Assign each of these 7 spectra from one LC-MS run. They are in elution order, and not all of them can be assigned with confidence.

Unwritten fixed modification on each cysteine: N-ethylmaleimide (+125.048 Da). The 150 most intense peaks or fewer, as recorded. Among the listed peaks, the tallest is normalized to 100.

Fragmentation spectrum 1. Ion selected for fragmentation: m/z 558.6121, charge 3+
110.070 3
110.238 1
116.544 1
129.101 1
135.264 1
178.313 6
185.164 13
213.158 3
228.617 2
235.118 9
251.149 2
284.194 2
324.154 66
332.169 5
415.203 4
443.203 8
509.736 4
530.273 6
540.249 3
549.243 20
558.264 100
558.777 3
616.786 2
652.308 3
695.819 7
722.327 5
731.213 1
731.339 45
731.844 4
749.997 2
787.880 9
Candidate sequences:
1. VLASAVDH(ox)HDEHVTK (very low)
2. VLASAVDHH(ox)DEHVTK (very low)
3. VLASAVDHHDEH(ox)VTK (very low)
Measured neutral mass: 1672.814 Da
Assignments, taking the likeliest candidate: 110.070 H immonium; 129.101 y1-H2O; 185.164 a2; 213.158 b2; 284.194 b3; 509.736 y8++; 616.786 y10++; 652.308 y11++; 695.819 y12++; 722.327 y13-H2O++; 731.339 y13++; 731.844 y13++ isotope; 787.880 y14++

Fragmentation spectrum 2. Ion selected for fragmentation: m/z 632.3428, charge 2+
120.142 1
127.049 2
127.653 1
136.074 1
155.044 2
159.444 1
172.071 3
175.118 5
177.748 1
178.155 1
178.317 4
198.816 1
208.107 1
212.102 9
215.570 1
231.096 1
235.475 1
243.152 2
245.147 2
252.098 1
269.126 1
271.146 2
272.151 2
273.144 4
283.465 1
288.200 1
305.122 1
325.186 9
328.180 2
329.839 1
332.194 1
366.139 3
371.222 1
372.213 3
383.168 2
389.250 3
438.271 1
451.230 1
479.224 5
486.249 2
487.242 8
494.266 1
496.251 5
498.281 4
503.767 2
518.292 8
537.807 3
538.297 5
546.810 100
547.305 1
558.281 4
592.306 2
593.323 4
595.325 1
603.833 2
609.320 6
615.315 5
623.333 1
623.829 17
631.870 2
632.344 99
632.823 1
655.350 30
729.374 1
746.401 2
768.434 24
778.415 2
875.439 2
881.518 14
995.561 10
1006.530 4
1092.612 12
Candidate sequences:
1. GNPNLIHETIR (very high)
Monoisotopic mass: 1262.6731 Da
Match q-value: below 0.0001
Measured neutral mass: 1262.671 Da
Order not shown by the fragments: none
Assignments: 155.044 b2-NH3; 172.071 b2; 175.118 y1; 212.102 int NP; 231.096 int ET; 252.098 b3-NH3; 269.126 b3; 288.200 y2; 325.186 int PNL; 328.180 y5++; 366.139 b4-NH3; 383.168 b4; 389.250 y3; 438.271 int PNLI; 479.224 b5-NH3; 496.251 b5; 498.281 y8++; 518.292 y4; 537.807 y9-H2O++; 538.297 y9-NH3++; 546.810 y9++; 592.306 b6-NH3; 595.325 y10-NH3++; 603.833 y10++; 623.333 p-H2O++; 623.829 p-NH3++; 632.344 p++; 655.350 y5; 729.374 b7-NH3; 746.401 b7; 768.434 y6; 875.439 b8; 881.518 y7; 995.561 y8; 1092.612 y9

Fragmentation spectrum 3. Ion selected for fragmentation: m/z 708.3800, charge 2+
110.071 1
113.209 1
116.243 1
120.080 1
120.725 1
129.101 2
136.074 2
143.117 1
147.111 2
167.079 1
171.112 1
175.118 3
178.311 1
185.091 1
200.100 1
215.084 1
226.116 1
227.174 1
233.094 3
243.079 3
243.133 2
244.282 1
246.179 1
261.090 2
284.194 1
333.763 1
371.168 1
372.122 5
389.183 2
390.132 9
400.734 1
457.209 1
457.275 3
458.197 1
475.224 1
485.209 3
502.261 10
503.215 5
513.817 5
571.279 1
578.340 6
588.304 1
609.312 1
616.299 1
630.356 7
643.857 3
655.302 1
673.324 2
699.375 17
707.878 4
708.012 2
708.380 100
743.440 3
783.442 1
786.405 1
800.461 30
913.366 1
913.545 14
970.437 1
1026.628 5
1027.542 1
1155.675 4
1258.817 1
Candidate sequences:
1. EMELLGLKPTER (very high)
Monoisotopic mass: 1414.7490 Da
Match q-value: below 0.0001
Measured neutral mass: 1414.745 Da
Order not shown by the fragments: P9-E11
Assignments: 143.117 int LG-CO; 171.112 int LG; 175.118 y1; 227.174 int LL; 233.094 a2; 243.079 b2-H2O; 243.133 int EL; 261.090 b2; 284.194 int LLG; 372.122 b3-H2O; 390.132 b3; 400.734 y7++; 457.275 y8++; 475.224 a4; 485.209 b4-H2O; 502.261 y4; 503.215 b4; 513.817 y9++; 578.340 y10++; 588.304 a5; 616.299 b5; 630.356 y5; 643.857 y11++; 673.324 b6; 699.375 p-H2O++; 708.380 p++; 743.440 y6; 783.442 y7-NH3; 786.405 b7; 800.461 y7; 913.545 y8; 1026.628 y9; 1155.675 y10

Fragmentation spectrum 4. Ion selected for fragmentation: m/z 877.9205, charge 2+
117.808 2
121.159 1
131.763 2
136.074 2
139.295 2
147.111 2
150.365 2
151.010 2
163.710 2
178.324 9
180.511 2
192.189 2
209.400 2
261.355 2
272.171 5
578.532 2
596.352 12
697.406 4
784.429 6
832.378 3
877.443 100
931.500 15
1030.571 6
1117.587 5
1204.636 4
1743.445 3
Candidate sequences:
1. AFDTDSSVFSTPVQPR as its M+1 isotope (very high)
Monoisotopic mass: 1752.8319 Da
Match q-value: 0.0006
Measured neutral mass: 1753.826 Da (M+1 peak)
Order not shown by the fragments: A1-D5, P12-Q14, P15-R16
Assignments: 272.171 y2; 596.352 y5; 697.406 y6; 784.429 y7; 931.500 y8; 1030.571 y9; 1117.587 y10; 1204.636 y11

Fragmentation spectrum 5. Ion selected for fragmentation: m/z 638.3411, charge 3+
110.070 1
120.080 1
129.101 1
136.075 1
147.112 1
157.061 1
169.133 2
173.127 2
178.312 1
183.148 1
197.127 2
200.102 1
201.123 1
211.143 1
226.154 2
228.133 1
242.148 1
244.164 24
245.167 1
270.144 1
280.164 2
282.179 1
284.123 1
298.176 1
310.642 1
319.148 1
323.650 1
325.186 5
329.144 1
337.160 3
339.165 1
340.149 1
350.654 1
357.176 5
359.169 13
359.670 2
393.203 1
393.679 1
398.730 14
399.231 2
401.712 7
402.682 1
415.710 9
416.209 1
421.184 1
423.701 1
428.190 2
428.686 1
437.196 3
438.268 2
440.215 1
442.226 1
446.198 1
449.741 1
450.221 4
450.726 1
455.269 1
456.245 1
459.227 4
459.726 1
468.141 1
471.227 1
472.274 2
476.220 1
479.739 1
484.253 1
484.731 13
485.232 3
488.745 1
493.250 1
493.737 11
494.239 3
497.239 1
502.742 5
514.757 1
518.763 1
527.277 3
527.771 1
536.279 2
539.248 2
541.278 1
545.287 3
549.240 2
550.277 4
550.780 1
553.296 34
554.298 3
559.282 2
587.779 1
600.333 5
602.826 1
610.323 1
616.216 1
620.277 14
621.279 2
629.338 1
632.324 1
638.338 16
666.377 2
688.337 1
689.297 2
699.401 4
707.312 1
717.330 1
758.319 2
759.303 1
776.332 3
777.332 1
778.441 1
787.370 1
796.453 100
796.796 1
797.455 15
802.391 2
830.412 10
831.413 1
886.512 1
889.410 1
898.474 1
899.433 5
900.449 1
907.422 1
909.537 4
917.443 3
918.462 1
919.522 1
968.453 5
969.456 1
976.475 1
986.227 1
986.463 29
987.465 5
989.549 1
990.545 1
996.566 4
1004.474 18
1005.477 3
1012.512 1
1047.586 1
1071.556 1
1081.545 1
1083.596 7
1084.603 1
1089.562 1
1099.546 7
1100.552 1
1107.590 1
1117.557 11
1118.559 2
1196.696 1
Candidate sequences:
1. AQHPDAPLSSLPVQLDPK (very high)
Monoisotopic mass: 1912.0054 Da
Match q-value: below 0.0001
Measured neutral mass: 1912.001 Da
Order not shown by the fragments: A1-Q2, P4-D5, L15-D16
Assignments: 110.070 H immonium; 129.101 y1-H2O; 147.112 y1; 169.133 int PV-CO; 173.127 int LS-CO; 183.148 int PL-CO; 197.127 int PV; 200.102 b2; 201.123 int LS; 211.143 int PL; 226.154 y2-H2O; 228.133 int VQ; 242.148 int QL; 244.164 y2; 245.167 y2 isotope; 280.164 int PLS-H2O; 282.179 int APL; 284.123 int PDA; 298.176 int PLS; 310.642 b6++; 319.148 b3-H2O; 325.186 int PVQ; 337.160 b3; 350.654 b7-NH3++; 357.176 int QLD; 359.169 b7++; 359.670 b7++ isotope; 398.730 y7++; 399.231 y7++ isotope; 415.710 b8++; 416.209 b8++ isotope; 421.184 int HPDA; 438.268 int LPVQ; 450.221 b9-H2O++; 450.726 b9-H2O++ isotope; 455.269 y8++; 456.245 int VQLD; 459.227 b9++; 459.726 b9++ isotope; 472.274 y4; 493.737 b10-H2O++; 494.239 b10-H2O++ isotope; 502.742 b10++; 549.240 b5; 550.277 b11-H2O++; 550.780 b11-H2O++ isotope; 553.296 int PVQLD; 554.298 int PVQLD isotope; 559.282 b11++; 600.333 y5; 620.277 b6; 621.279 b6 isotope; 638.338 p+++; 699.401 y6; 717.330 b7; 778.441 y7-H2O; 796.453 y7; 797.455 y7 isotope; 830.412 b8; 831.413 b8 isotope; 899.433 b9-H2O; 909.537 y8; 917.443 b9; 976.475 a10; 986.463 b10-H2O; 987.465 b10-H2O isotope; 996.566 y9; 1004.474 b10; 1005.477 b10 isotope; 1083.596 y10; 1084.603 y10 isotope; 1089.562 a11; 1099.546 b11-H2O; 1100.552 b11-H2O isotope; 1117.557 b11; 1118.559 b11 isotope

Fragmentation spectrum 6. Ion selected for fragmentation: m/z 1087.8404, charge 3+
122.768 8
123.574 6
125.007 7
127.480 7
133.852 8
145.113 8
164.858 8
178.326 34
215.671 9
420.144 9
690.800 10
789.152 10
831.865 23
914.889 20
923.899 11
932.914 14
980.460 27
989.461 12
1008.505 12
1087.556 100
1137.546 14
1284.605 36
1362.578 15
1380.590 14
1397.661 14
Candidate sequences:
1. GHHADIGGVSAGSM(ox)SPNATTIFEEGANIETFK (low)
2. GHHADIGGVSSGSMSPNATTIFEEGANIETFK (very low)
Measured neutral mass: 3260.499 Da
Assignments, taking the likeliest candidate: 690.800 b15++; 831.865 b18++; 923.899 b20-H2O++; 932.914 b20++; 980.460 b21-H2O++; 989.461 b21++; 1008.505 y9; 1137.546 y10; 1284.605 y11; 1362.578 b15-H2O; 1380.590 b15

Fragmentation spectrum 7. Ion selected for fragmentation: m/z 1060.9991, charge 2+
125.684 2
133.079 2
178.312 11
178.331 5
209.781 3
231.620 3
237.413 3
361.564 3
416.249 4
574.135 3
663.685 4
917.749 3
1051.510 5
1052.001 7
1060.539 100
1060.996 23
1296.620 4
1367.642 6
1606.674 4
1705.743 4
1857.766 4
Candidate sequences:
1. SSFGDFIALSHTCDVPTAK (low)
Measured neutral mass: 2119.984 Da
Assignments: 416.249 y4; 1052.001 p-H2O++; 1060.996 p++; 1296.620 y11; 1367.642 y12; 1606.674 b14; 1705.743 b15

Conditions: Species listed for the study: Yarrowia lipolytica and Rhodotorula toruloides. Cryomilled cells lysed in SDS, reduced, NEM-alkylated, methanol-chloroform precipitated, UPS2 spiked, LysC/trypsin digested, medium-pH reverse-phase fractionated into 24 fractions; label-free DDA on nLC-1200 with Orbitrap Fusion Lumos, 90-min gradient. Recorded for this sample: strain: IFO0880; material: cells; method: label-free data-dependent acquisition, Orbitrap Fusion Lumos. The protease here was trypsin. Peptide fragmentation: HCD.